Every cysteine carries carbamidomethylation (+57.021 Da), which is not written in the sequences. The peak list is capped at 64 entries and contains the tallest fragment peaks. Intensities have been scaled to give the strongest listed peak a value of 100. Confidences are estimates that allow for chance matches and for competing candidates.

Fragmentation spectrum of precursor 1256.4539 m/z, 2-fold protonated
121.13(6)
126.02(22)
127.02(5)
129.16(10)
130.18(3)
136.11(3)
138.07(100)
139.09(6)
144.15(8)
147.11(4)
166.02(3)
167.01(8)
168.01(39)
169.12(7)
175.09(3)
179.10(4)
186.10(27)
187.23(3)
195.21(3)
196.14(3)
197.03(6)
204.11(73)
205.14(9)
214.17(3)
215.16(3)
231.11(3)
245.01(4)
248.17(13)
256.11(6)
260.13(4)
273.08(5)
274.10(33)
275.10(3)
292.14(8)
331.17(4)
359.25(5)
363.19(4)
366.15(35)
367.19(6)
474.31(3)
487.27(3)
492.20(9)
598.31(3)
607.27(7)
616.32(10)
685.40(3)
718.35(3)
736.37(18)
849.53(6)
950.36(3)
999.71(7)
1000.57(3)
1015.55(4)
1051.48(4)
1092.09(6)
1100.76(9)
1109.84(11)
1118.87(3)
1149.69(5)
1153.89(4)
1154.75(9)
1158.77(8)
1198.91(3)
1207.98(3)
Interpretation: unassigned
Observed mass: 2510.893 Da

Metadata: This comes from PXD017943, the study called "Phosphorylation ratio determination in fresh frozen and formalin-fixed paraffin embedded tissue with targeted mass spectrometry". Organism: Homo sapiens. Sample details: material: fresh frozen brain tissue; clinical group: normal brain. Analysis was carried out on Orbitrap Fusion Lumos. Fragments were measured at unit resolution, so match them within 0.5 m/z.